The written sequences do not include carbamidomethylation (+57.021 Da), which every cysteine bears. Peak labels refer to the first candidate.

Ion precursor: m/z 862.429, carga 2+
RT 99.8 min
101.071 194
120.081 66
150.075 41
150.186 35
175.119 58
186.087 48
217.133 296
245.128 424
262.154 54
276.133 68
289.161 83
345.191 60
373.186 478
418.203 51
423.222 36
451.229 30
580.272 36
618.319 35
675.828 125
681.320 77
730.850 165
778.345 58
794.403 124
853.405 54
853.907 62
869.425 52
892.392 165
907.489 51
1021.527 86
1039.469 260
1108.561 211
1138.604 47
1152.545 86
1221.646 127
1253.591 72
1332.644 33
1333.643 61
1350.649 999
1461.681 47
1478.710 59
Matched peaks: 120.08 [Imm-F]; 175.12 [y(1)]; 186.09 [b(2)]; 451.23 [y(3)]; 580.27 [y(4)]; 681.32 [y(5)]; 794.40 [y(6)]; 853.91 [precursor-NH3 2+]; 907.49 [y(7)]; 1021.53 [y(8)]; 1108.56 [y(9)]; 1221.65 [y(10)]
Candidate: ANSTELSNILTEFER (secure)
Molecular formula: C73H118N20O28 | Theoretical neutral mass: 1722.8424 Da | Matched intensity: 19% | Backbone bonds with an ion: 10 of 14 | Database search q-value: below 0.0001 | From protein: DNA mismatch repair protein MutL (mutL, A0A139LT91) | Protein positions: 164-178 | Order not shown by the fragments: A1-N2, S3-E5, F13-E14

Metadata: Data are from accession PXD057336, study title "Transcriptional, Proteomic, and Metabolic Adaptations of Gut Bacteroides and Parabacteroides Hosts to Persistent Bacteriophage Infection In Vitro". The digesting enzyme was trypsin. Instrument = Orbitrap Exploris 480; fragmentation = HCD.